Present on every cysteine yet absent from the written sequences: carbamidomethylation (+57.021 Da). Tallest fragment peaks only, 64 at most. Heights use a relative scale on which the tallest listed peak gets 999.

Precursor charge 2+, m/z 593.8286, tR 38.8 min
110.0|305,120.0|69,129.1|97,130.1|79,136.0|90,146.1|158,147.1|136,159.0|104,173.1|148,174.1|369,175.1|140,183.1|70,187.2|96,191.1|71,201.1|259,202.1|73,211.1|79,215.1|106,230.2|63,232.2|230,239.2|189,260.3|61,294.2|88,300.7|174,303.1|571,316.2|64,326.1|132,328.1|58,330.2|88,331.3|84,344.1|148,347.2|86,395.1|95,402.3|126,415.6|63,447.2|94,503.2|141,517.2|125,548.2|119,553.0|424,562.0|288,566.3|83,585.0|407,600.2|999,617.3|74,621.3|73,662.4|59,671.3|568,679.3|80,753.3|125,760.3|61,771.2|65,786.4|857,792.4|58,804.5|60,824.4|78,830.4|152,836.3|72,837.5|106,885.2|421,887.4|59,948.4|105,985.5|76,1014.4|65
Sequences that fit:
- HTIVDILTM[Oxidation]K: 99%
PTMs: oxidation on M9 | Elemental formula: C52H91N13O16S | Theoretical neutral mass: 1185.6427 Da | Precursor error: -0.1 ppm | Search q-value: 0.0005 | Protein match: Cytoskeleton-associated protein 2 (CKAP2, Q8WWK9) | Protein's organism: Homo sapiens | Precursor neutral mass: 1185.643 Da
Identified fragments:
y1-H2O	129.1
a2	211.1
b2	239.2
y2	294.2
y3	395.1
b5-H2O	548.2
b5	566.3
prec-H2O 2+	585.0
y5	621.3
b6	679.3
b7	792.4
y8	948.4

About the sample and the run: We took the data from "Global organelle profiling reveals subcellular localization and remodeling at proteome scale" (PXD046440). The study's record names Homo sapiens and Human coronavirus OC43. Proteolytic enzyme: trypsin. Precursors were fragmented using HCD; instrument: Orbitrap Fusion Lumos. MS2 resolution: low (0.5 m/z tolerance).